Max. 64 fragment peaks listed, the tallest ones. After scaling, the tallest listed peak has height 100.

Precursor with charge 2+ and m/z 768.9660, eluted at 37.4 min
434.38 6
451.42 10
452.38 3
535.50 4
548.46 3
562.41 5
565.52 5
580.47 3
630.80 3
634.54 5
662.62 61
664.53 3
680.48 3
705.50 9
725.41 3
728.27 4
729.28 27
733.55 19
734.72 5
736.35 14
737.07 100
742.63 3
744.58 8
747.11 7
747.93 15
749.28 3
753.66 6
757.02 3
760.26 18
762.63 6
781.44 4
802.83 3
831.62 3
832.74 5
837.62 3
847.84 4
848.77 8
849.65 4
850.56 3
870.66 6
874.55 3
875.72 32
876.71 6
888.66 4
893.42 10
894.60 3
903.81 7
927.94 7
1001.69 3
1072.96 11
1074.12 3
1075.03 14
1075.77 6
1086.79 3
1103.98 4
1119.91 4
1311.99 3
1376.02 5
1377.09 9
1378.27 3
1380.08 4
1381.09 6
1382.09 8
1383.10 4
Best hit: [+304.2071]-ETVAGIPNK[+304.2071]
Posterior probability: 99%
Alternatives: none found
Modified residues: a TMTpro tag on the N-terminus and a TMTpro tag on K9; Monoisotopic mass: 1535.9168 Da; Error: +0.4 ppm; Matched intensity: 31%; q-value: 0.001; Source protein: AT-rich interactive domain-containing protein 2 (ARID2, Q68CP9); Organism: Homo sapiens; Order not fixed by the main ion series: E1-T2
Ion assignments: 451.42: y1; 535.50: b2; 548.46: y2-NH3; 565.52: y2; 634.54: b3; 662.62: y3; 705.50: b4; 744.58: b5-H2O; 760.26: prec-H2O 2+; 762.63: b5; 832.74: y5; 875.72: b6; 876.71: b6 iso1; 903.81: y6

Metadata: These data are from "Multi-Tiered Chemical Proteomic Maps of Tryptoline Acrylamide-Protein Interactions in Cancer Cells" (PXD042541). Source organism: Homo sapiens. Sample conditions: strain: Ramos; material: cells. For digestion, trypsin was used. Fragmentation | CID. Low-resolution MS/MS; allow 0.5 m/z on fragment masses.